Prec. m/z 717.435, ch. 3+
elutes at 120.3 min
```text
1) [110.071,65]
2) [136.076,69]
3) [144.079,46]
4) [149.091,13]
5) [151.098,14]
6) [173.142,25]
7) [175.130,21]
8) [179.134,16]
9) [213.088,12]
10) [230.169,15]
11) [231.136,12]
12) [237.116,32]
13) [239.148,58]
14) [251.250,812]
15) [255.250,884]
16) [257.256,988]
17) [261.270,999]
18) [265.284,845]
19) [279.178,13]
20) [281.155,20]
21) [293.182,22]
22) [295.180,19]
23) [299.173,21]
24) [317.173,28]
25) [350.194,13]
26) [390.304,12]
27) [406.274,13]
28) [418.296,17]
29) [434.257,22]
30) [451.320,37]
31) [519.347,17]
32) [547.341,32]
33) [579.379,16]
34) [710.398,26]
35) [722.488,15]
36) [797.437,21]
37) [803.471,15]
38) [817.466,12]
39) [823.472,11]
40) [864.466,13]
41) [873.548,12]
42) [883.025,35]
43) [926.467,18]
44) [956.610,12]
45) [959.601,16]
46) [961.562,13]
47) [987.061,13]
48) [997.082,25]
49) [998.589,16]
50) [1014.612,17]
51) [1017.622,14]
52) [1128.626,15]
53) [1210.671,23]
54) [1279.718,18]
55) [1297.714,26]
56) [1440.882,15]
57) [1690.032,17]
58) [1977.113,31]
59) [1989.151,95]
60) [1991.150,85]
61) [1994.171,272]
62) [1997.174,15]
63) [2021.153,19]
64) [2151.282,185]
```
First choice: (tmtpro)-ELYSEILDK(tmtpro)K(tmtpro) (confidence 90%)
PTMs: a TMTpro tag on the N-terminus, a TMTpro tag on K9 and a TMTpro tag on K10 | Calculated mass: 2149.2816 Da | Share of listed intensity explained: 4% | Backbone bonds with an ion: 5 of 9 | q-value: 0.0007 | Protein: Large ribosomal subunit protein bL28m (Mrpl28, G3HBS6) | Residues: 113-122 | Taxon: Cricetulus griseus | Residues the ladder does not order: E5-K9
Assigned peaks:
```text
1) [110.071,65] "unknown"
2) [136.076,69] "Y immonium"
3) [144.079,46] "unknown"
4) [149.091,13] "unknown"
5) [151.098,14] "unknown"
6) [173.142,25] "unknown"
7) [175.130,21] "unknown"
8) [179.134,16] "unknown"
9) [213.088,12] "unknown"
10) [230.169,15] "unknown"
11) [231.136,12] "unknown"
12) [237.116,32] "unknown"
13) [239.148,58] "unknown"
14) [251.250,812] "unknown"
15) [255.250,884] "unknown"
16) [257.256,988] "unknown"
17) [261.270,999] "unknown"
18) [265.284,845] "unknown"
19) [279.178,13] "unknown"
20) [281.155,20] "unknown"
21) [293.182,22] "unknown"
22) [295.180,19] "unknown"
23) [299.173,21] "unknown"
24) [317.173,28] "unknown"
25) [350.194,13] "unknown"
26) [390.304,12] "unknown"
27) [406.274,13] "unknown"
28) [418.296,17] "unknown"
29) [434.257,22] "b1"
30) [451.320,37] "y1"
31) [519.347,17] "a2"
32) [547.341,32] "b2"
33) [579.379,16] "unknown"
34) [710.398,26] "b3"
35) [722.488,15] "unknown"
36) [797.437,21] "b4"
37) [803.471,15] "unknown"
38) [817.466,12] "unknown"
39) [823.472,11] "unknown"
40) [864.466,13] "unknown"
41) [873.548,12] "unknown"
42) [883.025,35] "unknown"
43) [926.467,18] "unknown"
44) [956.610,12] "unknown"
45) [959.601,16] "unknown"
46) [961.562,13] "unknown"
47) [987.061,13] "unknown"
48) [997.082,25] "unknown"
49) [998.589,16] "unknown"
50) [1014.612,17] "unknown"
51) [1017.622,14] "unknown"
52) [1128.626,15] "unknown"
53) [1210.671,23] "unknown"
54) [1279.718,18] "unknown"
55) [1297.714,26] "unknown"
56) [1440.882,15] "y7"
57) [1690.032,17] "unknown"
58) [1977.113,31] "unknown"
59) [1989.151,95] "unknown"
60) [1991.150,85] "unknown"
61) [1994.171,272] "unknown"
62) [1997.174,15] "unknown"
63) [2021.153,19] "unknown"
64) [2151.282,185] "unknown"
```

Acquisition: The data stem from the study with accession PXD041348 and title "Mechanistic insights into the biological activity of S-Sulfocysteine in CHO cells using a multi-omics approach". organism=Cricetulus griseus. The sample: run type: fraction series; strain: CHO-K1 GS; material: cells; extract: tryptic peptides, high pH reversed-phase fraction; fraction: fraction 3. The protease here was trypsin. Mass spectrometer used: timsTOF Pro.